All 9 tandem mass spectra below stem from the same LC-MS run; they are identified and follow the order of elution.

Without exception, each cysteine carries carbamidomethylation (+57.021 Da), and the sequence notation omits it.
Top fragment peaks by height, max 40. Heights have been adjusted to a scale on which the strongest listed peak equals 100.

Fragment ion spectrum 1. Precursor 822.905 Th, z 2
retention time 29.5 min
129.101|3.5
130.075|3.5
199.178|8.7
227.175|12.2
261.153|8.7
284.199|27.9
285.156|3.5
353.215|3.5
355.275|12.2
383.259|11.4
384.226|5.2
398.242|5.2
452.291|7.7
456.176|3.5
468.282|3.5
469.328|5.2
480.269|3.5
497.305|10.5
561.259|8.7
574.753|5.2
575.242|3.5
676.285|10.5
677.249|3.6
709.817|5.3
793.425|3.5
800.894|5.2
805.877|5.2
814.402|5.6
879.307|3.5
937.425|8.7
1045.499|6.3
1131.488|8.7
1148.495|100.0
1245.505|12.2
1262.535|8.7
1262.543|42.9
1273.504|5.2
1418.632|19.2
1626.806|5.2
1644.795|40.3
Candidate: LLGVNPNNFDGNEGGK [0.90]
Elemental formula: C70H109N21O25
Source protein: Proteasome assembly chaperone 2 (CEY00_Acc11195, A0A2R6R1P5)
Measured neutral mass: 1643.795 Da
Residues whose order the peaks leave open: P6-F9, G11-E13, G14-K16
Interpreted peaks:
y3: 261.153
y6: 561.259
y7: 676.285
y11: 1148.495
y11(2+): 574.753
y12: 1262.543
y14: 1418.632
y14(2+): 709.817
b2: 227.175
b3: 284.199
b4: 383.259
b5: 497.305
y1-18: 129.101
y11-17: 1131.488
y12-17: 1245.505
a2: 199.178
precursor-17(2+): 814.402
precursor: 1644.795
internal LGVN: 384.226

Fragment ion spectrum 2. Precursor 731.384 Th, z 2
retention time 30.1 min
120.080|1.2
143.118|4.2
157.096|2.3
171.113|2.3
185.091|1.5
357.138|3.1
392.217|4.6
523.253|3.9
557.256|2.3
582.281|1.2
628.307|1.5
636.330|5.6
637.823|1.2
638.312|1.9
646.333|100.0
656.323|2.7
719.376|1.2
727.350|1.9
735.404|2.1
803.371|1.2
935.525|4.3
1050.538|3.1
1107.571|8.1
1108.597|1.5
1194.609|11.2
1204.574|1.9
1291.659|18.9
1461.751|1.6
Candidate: AVPSGDSLVIMGSTK [0.99]
Elemental formula: C62H108N16O22S
Measured neutral mass: 1460.753 Da
Residues whose order the peaks leave open: A1-V2, S7-L8, G12-K15
Interpreted peaks:
y4: 392.217
y5: 523.253
y6: 636.330
y7: 735.404
y9: 935.525
y10: 1050.538
y11: 1107.571
y12: 1194.609
y13: 1291.659
y13(2+): 646.333
b2: 171.113
b8: 727.350
y13-17(2+): 637.823
a2: 143.118
internal PS-28: 157.096
internal PS: 185.091
internal PSGD: 357.138
internal PSGDSL: 557.256

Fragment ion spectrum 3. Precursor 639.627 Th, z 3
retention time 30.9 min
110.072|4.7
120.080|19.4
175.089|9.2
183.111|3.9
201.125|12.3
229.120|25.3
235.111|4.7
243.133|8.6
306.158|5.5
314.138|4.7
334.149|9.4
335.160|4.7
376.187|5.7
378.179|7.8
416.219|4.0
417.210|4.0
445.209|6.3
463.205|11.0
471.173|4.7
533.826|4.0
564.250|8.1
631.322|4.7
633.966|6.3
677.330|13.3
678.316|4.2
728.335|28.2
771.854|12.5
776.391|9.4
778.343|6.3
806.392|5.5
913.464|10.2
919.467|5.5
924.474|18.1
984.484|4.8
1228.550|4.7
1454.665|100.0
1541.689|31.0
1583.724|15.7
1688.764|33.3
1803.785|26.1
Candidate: IDFSPEEDAHVIADCAK [0.99]
Elemental formula: C82H125N21O30S
Source protein: Rho GTPase-activating protein (CEY00_Acc12150, A0A2R6QYD4)
Measured neutral mass: 1915.859 Da
Residues whose order the peaks leave open: P5-E6, E7-D8, A13-D14, C15-K17
Interpreted peaks:
y3: 378.179
y5: 564.250
y6: 677.330
y7: 776.391
y8: 913.464
y9: 984.484
y11: 1228.550
y13: 1454.665
y14: 1541.689
y15: 1688.764
y16: 1803.785
b2: 229.120
b3: 376.187
b4-18: 445.209
a2: 201.125
internal PEED: 471.173
immonium H: 110.072
immonium F: 120.080

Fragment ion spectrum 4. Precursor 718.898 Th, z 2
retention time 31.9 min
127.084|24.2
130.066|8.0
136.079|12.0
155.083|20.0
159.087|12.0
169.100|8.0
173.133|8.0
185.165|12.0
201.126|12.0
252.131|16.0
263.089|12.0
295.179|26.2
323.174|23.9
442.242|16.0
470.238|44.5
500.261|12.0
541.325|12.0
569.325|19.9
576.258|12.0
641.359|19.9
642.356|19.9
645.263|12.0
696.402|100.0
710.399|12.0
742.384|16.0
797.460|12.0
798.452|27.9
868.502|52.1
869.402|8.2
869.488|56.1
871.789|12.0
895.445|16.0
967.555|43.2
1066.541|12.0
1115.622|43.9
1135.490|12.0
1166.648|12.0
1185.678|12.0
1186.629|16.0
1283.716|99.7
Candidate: GPPAFVATPEVVPR [0.99]
Elemental formula: C67H105N17O18
Source protein: Eukaryotic translation initiation factor 3 subunit C (CEY00_Acc28200, A0A2R6PMN9)
Measured neutral mass: 1435.781 Da
Residues whose order the peaks leave open: G1-P2, P9-V11, V12-R14
Interpreted peaks:
y6: 696.402
y7: 797.460
y8: 868.502
y9: 967.555
y11: 1185.678
b2: 155.083
b3: 252.131
b4: 323.174
b5: 470.238
b11: 1066.541
a4: 295.179
precursor-17(2+): 710.399

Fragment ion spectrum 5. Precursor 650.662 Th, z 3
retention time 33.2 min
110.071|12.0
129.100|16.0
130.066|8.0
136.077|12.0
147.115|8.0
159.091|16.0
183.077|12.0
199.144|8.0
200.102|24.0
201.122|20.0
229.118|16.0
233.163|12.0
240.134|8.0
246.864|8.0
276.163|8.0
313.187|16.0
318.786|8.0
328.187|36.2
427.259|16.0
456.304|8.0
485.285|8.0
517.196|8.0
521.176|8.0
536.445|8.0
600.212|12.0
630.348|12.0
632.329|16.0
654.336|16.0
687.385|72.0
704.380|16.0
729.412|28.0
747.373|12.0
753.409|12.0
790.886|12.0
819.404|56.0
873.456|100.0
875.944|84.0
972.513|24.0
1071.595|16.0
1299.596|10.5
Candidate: AQLGSWFQENVLHHGAR [0.90]
Elemental formula: C87H128N28O24
Source protein: Pectinesterase (CEY00_Acc02758, A0A2R6RR27)
Measured neutral mass: 1948.964 Da
Residues whose order the peaks leave open: A1-Q2, F7-R17
Interpreted peaks:
y11(2+): 654.336
y12(2+): 747.373
y13(2+): 790.886
y14(2+): 819.404
y15(2+): 875.944
b2: 200.102
b3: 313.187
b2-17: 183.077
immonium H: 110.071
immonium W: 159.091

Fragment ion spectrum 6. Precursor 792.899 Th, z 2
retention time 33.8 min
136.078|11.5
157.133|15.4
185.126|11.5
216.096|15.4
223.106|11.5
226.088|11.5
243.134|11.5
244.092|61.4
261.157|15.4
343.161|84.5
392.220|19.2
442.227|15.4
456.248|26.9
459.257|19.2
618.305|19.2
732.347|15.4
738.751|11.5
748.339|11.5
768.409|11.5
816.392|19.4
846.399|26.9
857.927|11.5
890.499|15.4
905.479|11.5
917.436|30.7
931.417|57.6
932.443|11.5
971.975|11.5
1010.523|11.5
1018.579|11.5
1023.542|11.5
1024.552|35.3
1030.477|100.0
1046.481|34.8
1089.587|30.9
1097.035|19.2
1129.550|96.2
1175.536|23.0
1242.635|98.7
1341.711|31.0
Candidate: NEVIVVDNYFTGSK [0.99]
Elemental formula: C71H109N17O24
Source protein: UDP-glucuronate decarboxylase (CEY00_Acc03670, A0A2R6RTC5)
Measured neutral mass: 1583.783 Da
Residues whose order the peaks leave open: N1-E2, N8-F10, T11-K14
Interpreted peaks:
y4: 392.220
y7: 816.392
y8: 931.417
y9: 1030.477
y10: 1129.550
y11: 1242.635
y12: 1341.711
b2: 244.092
b3: 343.161
b4: 456.248
a2: 216.096
immonium Y: 136.078

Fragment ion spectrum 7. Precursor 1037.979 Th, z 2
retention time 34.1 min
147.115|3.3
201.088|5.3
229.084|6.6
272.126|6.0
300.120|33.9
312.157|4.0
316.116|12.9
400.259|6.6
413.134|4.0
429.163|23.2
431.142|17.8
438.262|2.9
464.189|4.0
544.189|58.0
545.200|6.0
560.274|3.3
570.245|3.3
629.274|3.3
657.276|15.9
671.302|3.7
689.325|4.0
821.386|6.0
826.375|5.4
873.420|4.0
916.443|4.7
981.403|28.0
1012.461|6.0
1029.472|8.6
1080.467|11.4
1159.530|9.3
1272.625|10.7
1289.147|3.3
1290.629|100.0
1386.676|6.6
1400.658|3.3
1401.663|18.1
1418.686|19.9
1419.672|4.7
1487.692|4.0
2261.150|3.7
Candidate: (+42.01)-ADAEDIQPLVCDNGTGMVK [0.99]
Elemental formula: C85H139N23O33S2
Measured neutral mass: 2073.943 Da
Residues whose order the peaks leave open: A1-D2, P8-L9, D12-V18
Interpreted peaks:
y1: 147.115
y8: 821.386
y9: 981.403
y10: 1080.467
y12: 1290.629
y13: 1418.686
b2: 229.084
b3: 300.120
b4: 429.163
b5: 544.189
b6: 657.276
y7-17: 689.325
y12-18: 1272.625
y13-18: 1400.658
y13-17: 1401.663
a2: 201.088
a3: 272.126
precursor-17(2+): 1029.472
internal DAE: 316.116
internal DAED: 431.142

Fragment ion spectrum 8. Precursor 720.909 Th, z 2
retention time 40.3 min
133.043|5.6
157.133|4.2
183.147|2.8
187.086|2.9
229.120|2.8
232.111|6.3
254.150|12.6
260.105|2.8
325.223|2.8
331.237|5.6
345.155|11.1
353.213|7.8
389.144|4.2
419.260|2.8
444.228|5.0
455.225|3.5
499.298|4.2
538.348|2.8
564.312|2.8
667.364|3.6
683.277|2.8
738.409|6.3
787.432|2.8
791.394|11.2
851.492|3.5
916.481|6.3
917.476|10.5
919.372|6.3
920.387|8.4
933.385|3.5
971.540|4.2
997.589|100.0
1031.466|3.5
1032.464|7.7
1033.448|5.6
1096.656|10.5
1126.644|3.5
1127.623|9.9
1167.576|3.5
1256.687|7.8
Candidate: ALCVPLDEIVAIK [0.90]
Elemental formula: C65H113N15O19S
Source protein: Serine/threonine-protein kinase (CEY00_Acc26871, A0A2R6PUT8)
Measured neutral mass: 1439.803 Da
Residues whose order the peaks leave open: A1-L2, P5-K13
Interpreted peaks:
y9: 997.589
y9(2+): 499.298
y10: 1096.656
y11: 1256.687
b3: 345.155
b4: 444.228
a2: 157.133
internal LD: 229.120
internal CV-28: 232.111
internal CV: 260.105
internal PLDEIV: 667.364
immonium C(cam): 133.043

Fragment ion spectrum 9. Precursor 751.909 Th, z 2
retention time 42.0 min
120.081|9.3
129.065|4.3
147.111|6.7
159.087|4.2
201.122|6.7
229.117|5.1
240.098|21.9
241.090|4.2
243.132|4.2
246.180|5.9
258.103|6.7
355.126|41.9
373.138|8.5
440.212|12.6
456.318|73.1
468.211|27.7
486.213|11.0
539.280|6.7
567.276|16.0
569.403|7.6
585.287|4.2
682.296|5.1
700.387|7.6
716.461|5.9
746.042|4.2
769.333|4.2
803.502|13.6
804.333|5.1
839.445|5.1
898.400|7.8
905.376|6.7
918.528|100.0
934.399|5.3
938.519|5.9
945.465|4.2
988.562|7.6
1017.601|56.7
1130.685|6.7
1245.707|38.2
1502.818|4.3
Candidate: EQDLVDSFIPLVK [0.99]
Elemental formula: C69H111N15O22
Measured neutral mass: 1501.803 Da
Residues whose order the peaks leave open: E1-Q2, P10-L11
Interpreted peaks:
y1: 147.111
y2: 246.180
y4: 456.318
y5: 569.403
y6: 716.461
y7: 803.502
y8: 918.528
y9: 1017.601
y10: 1130.685
y11: 1245.707
b2: 258.103
b3: 373.138
b4: 486.213
b5: 585.287
b8: 934.399
b2-18: 240.098
b3-18: 355.126
b4-18: 468.211
b5-18: 567.276
b6-18: 682.296
b7-18: 769.333
internal DL-28: 201.122
internal DL: 229.117
immonium F: 120.081

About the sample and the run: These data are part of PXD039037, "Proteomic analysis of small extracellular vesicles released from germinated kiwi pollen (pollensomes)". Sample from Actinidia chinensis. Recorded for this sample: material: extracellular vesicles from pollen; treatment: germinated pollen; medium: germination medium (10% sucrose, boric acid, calcium nitrate). The proteins had been digested by trypsin. What were the spectra measured on? TripleTOF 6600.